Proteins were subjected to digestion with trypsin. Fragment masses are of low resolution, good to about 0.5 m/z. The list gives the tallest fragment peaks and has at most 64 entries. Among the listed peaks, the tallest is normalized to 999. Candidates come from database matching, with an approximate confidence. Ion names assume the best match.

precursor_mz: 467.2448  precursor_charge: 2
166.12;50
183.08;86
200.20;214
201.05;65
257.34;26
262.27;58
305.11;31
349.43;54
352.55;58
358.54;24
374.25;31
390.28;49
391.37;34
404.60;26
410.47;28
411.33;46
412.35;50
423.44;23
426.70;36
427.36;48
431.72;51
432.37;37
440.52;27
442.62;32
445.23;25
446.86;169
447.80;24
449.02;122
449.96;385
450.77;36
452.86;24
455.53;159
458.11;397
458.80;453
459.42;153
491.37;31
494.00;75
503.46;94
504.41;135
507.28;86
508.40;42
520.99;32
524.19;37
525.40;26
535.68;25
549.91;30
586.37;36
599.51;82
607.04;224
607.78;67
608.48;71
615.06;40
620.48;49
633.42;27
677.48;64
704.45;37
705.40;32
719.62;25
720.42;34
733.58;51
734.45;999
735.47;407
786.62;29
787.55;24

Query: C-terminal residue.
Residue: lysine (K).

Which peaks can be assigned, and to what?
507.28  y5
620.48  y6
677.48  y7
734.45  y8
200.20  b2
257.34  b3
427.36  b5
183.08  b2-NH3
458.11  precursor-H2O 2+
735.47  y8 iso1

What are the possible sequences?
AQGGLSAMAK
Confidence: 99%

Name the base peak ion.
m/z 734.45 corresponds to y8, i.e. the last 8 residues (GGLSAMAK), charge 1+.